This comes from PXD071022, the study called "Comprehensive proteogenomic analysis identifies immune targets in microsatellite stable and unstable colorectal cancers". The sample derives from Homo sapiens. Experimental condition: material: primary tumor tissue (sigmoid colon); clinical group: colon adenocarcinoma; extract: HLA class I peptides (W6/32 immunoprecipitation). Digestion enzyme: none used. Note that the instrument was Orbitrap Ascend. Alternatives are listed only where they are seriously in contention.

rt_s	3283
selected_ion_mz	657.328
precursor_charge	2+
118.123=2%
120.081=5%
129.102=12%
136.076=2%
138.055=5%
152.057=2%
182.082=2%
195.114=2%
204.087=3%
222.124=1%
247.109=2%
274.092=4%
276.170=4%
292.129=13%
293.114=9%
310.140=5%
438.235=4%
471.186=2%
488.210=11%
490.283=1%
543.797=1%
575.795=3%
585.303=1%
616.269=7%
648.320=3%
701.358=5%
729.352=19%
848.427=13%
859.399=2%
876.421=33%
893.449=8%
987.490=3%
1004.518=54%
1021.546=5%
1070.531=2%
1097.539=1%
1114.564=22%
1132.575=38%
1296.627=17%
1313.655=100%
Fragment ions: [(120.081, "imm(F)"), (136.076, "imm(Y)"), (182.082, "y1"), (276.170, "int FK"), (292.129, "y2-18"), (293.114, "y2-17"), (310.140, "y2"), (438.235, "y3"), (471.186, "b4-17"), (488.210, "b4"), (585.303, "y4"), (616.269, "b5"), (648.320, "prec-18(2+)"), (701.358, "a6"), (729.352, "b6"), (848.427, "a7"), (859.399, "b7-17"), (876.421, "b7"), (987.490, "b8-17"), (1004.518, "b8"), (1114.564, "b9-18"), (1132.575, "b9"), (1313.655, "prec")]
Putative IDs:
1. RESDQLFKQY, very high, 99%
Mods: none | Monoisotopic mass: 1312.6412 Da | Explained intensity: 83% | Cleavages seen: 6 of 9 | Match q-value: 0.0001 | Taxon: Homo sapiens | Neutral mass: 1312.641 Da